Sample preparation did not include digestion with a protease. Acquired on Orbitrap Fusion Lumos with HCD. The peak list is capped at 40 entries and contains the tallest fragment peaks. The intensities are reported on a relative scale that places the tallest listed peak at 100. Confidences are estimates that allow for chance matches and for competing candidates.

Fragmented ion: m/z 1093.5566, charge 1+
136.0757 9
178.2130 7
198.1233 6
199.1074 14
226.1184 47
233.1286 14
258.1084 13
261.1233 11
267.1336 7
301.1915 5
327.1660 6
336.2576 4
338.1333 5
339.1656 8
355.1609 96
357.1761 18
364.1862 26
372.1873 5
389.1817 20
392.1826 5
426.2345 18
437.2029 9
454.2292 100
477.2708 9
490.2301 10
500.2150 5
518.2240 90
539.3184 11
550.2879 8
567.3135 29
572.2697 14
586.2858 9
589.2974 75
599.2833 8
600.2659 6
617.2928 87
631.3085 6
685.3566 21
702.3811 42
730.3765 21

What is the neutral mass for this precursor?
Mass (neutral) 1092.549 Da, computed as (m/z − 1.00728) × 1.

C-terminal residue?
Phenylalanine [F].

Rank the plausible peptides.
* YPQEVIPTF (99%)

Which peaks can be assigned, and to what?
  267.1336 y2
  364.1862 y3
  477.2708 y4
  261.1233 b2
  389.1817 b3
  518.2240 b4
  617.2928 b5
  730.3765 b6
  500.2150 b4-H2O
  599.2833 b5-H2O
  600.2659 b5-NH3
  233.1286 a2
  490.2301 a4
  589.2974 a5
  702.3811 a6
  339.1656 internal QEV-H2O
  355.1609 internal PQE
  357.1761 internal QEV
  454.2292 internal PQEV
  567.3135 internal PQEVI
  136.0757 Y immonium

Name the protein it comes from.
DNA replication licensing factor MCM4 (MCM4, P33991), residues 229 to 237.